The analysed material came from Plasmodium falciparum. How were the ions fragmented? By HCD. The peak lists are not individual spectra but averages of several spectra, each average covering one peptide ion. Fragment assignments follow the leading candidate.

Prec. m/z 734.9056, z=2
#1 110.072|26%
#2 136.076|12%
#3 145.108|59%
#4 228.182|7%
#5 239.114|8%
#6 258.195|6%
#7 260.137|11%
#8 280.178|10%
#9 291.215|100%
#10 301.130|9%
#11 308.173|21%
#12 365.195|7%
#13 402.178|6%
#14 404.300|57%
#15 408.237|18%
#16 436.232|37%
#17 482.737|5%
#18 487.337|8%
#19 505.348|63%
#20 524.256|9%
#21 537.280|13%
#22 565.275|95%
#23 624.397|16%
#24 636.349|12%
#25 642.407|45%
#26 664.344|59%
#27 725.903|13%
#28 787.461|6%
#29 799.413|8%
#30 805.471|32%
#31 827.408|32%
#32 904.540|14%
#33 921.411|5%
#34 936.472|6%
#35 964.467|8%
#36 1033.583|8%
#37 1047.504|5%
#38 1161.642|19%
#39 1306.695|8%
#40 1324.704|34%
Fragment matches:
110.072 → imm(H)
136.076 → imm(Y)
145.108 → intact tag
239.114 → internal-HT
280.178 → a1
291.215 → y1
301.130 → internal-YH
308.173 → b1
365.195 → b2
402.178 → internal-YHT
404.300 → y2
408.237 → a3
436.232 → b3
482.737 → b7^2+
487.337 → y3-H2O
505.348 → y3
524.256 → b8-H2O^2+
537.280 → a4
565.275 → b4
624.397 → y4-H2O
636.349 → a5
642.407 → y4
664.344 → b5
725.903 → precursor-H2O^2+
787.461 → y5-H2O
799.413 → a6
805.471 → y5
827.408 → b6
904.540 → y6
936.472 → a7
964.467 → b7
1033.583 → y7
1047.504 → b8-H2O
1161.642 → y9
Ranking:
1. [iTRAQ4plex]-YGAEVYHTLK[iTRAQ4plex]	high, 99%
Modifications: an iTRAQ 4-plex tag on the N-terminus and an iTRAQ 4-plex tag on K10
Molecular formula: C63[13C]6H105N15[15N]2O18
Calculated mass: 1467.7965 Da
Intensity explained: 92%
Cleavages seen: 9 of 9
Organism: Plasmodium falciparum
Order not shown by the fragments: none